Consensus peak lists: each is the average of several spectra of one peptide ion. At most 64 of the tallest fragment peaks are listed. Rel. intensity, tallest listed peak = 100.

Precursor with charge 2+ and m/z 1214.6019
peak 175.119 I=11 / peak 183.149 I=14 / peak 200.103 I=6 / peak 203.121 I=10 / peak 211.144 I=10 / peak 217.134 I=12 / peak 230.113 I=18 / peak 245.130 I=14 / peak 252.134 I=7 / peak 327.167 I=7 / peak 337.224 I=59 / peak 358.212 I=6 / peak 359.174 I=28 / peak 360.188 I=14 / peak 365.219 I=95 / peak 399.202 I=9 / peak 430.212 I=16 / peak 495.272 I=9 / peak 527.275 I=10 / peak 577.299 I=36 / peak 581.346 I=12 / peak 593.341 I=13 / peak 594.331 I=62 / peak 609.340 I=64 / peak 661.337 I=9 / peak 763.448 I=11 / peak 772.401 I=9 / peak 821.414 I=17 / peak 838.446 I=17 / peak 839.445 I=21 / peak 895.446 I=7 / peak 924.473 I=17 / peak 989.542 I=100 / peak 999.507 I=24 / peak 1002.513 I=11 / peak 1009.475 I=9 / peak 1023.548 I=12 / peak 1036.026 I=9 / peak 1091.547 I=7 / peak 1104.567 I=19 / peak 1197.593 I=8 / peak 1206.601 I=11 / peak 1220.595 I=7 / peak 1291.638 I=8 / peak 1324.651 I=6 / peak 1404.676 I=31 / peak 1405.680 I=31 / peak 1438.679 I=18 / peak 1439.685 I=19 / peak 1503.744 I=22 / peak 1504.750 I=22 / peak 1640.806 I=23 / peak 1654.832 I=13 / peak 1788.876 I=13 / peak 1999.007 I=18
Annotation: 175.119 -> y1 +R | 593.341 -> y5 | 763.448 -> y7 +AV | 989.542 -> y9 +PE | 1104.567 -> y10 +D | 1405.680 -> y13 +N[Deamidated]AD | 1504.750 -> y14 +V | 821.414 -> y15 2+ +H | 1788.876 -> y16 +F | 1999.007 -> y18 +PI | 359.174 -> b3 +MVQ | 430.212 -> b4 +A | 527.275 -> b5 +P | 924.473 -> b8 +IFH | 1023.548 -> b9 +V | 1324.651 -> b12 +N[Deamidated]AD | 1439.685 -> b13 +D | 358.212 -> y3-NH3 | 203.121 -> a2 | 495.272 -> internal-PIFH
Best candidate: MVQAPIFHVN[Deamidated]ADDPEAVAFVTR (confidence 99%)
Calculated monoisotopic mass: 2427.1893 Da; Organism: Escherichia coli; Order taken from the database: M1-Q3, N10-D12, P14-E15, A16-V17, A18-T21

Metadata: Sample from Escherichia coli. Method used for fragmentation: HCD.